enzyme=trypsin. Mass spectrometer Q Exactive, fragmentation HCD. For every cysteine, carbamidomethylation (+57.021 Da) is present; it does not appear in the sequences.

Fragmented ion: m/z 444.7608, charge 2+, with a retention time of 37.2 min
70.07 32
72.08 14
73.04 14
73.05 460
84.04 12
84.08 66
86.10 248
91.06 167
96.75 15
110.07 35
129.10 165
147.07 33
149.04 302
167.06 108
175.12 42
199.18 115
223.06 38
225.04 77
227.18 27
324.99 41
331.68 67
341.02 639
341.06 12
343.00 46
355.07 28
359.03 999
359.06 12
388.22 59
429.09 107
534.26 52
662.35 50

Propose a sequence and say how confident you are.
ILKETER (0.98)

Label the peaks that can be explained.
[(84.04, "E-H2O immonium"), (84.08, "K-NH3 immonium"), (86.10, "L/I immonium"), (175.12, "y1"), (199.18, "a2"), (227.18, "b2"), (331.68, "y5²⁺"), (388.22, "y6²⁺"), (534.26, "y4"), (662.35, "y5")]

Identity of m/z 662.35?
m/z: 662.35 | Ion: y5 | Description: the last 5 residues (KETER), charge 1+

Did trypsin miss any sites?
The peptide has 1, after K3.